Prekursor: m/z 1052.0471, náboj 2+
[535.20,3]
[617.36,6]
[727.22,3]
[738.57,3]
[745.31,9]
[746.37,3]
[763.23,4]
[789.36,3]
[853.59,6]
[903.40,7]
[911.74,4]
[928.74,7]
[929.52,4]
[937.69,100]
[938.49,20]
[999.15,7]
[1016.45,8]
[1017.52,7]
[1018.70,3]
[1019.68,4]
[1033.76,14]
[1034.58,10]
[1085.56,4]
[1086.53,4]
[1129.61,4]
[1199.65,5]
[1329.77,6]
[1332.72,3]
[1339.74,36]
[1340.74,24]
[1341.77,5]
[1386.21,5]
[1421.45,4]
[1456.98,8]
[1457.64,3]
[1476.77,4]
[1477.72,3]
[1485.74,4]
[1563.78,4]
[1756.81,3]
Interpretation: (carb)-ADPAAASHPLLLNGDATVAQK
Confidence: fairly high, 85%
Molecular formula: C90H147N27O31
Monoisotopic mass: 2102.0756 Da
Organism: Homo sapiens
Precursor neutral mass: 2102.080 Da
What each peak is:
y6 617.36
y8 789.36
y17++ 853.59
y9 903.40
y19++ 937.69
y10 1016.45
y11 1129.61
y13 1339.74
y13 M+1 1340.74
y14 1476.77
y14 M+1 1477.72
y15 1563.78

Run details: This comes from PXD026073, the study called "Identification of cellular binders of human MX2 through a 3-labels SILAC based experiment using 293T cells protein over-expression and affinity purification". Source species: Homo sapiens. Recorded for this sample: strain: 293T; material: cell lysate; extract: streptavidin affinity purification. Digestion protease: trypsin. Analysis was carried out on LTQ Orbitrap Velos. Fragment m/z values are accurate only to about 0.5.